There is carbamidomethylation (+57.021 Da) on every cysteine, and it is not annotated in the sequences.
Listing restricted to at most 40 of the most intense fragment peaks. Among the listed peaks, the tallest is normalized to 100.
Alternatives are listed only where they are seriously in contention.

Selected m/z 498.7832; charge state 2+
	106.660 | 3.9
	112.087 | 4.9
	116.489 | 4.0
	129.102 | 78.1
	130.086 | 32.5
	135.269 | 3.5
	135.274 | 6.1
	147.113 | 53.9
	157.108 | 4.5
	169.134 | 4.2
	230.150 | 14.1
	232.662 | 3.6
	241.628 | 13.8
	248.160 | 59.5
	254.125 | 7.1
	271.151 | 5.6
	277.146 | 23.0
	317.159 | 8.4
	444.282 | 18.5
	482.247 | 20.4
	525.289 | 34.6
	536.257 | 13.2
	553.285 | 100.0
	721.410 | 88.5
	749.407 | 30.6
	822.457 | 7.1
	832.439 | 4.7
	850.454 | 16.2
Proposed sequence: RNPNAPVTK
Assignment confidence: very strong, 99%
Modified residues: none
Chemical formula: C42H73N15O13
Intensity explained: 96%
Cleavages seen: 5 of 8
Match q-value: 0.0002
Taxon: Mus musculus
Measured neutral mass: 995.552 Da
Explained peaks:
imm. R-NH3	112.09
y1-H2O	129.10
y1-NH3	130.09
y1	147.11
y2-H2O	230.15
b4++	241.63
y2	248.16
b2-NH3	254.13
b2	271.15
b5++	277.15
b6-NH3++	317.16
y4	444.28
b4	482.25
a5	525.29
b5-NH3	536.26
b5	553.29
a7	721.41
b7	749.41
a8	822.46
b8-H2O	832.44
b8	850.45

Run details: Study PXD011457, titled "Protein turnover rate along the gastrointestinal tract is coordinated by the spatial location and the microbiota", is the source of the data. Source species: Mus musculus. Sample conditions: fraction: SAX fraction pH 11. Digest: trypsin. Which fragmentation method? HCD.